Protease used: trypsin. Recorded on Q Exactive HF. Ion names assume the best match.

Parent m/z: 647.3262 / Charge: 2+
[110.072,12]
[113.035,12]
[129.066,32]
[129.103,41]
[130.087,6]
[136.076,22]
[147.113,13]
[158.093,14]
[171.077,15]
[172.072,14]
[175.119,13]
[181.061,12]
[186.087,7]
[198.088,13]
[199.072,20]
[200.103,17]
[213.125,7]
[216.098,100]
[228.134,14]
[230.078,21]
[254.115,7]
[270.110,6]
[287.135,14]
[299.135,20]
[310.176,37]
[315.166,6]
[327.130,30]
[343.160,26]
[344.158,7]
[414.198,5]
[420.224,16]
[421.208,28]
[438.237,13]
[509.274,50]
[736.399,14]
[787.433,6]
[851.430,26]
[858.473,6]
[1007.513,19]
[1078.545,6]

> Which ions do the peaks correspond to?
147.113 is y1; 310.176 is y2; 438.237 is y3; 509.274 is y4; 736.399 is y6; 851.430 is y7; 1007.513 is y9; 1078.545 is y10; 216.098 is b2; 287.135 is b3; 344.158 is b4; 129.103 is y1-H2O; 130.087 is y1-NH3; 420.224 is y3-H2O; 421.208 is y3-NH3; 198.088 is b2-H2O; 199.072 is b2-NH3; 270.110 is b3-NH3; 327.130 is b4-NH3; 129.066 is internal-AG; 158.093 is internal-NA-CO; 186.087 is internal-NA; 200.103 is internal-AQ; 228.134 is internal-NI; 230.078 is internal-DN; 343.160 is internal-DNI; 414.198 is internal-DNIA; 136.076 is immonium Y

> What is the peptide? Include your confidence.
TNAGVDNIAQYK
Estimated probability: 99%

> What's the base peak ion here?
Assignment for m/z 216.098: b2, i.e. the first 2 residues (TN), charge 1+.

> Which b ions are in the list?
b2, b3 and b4.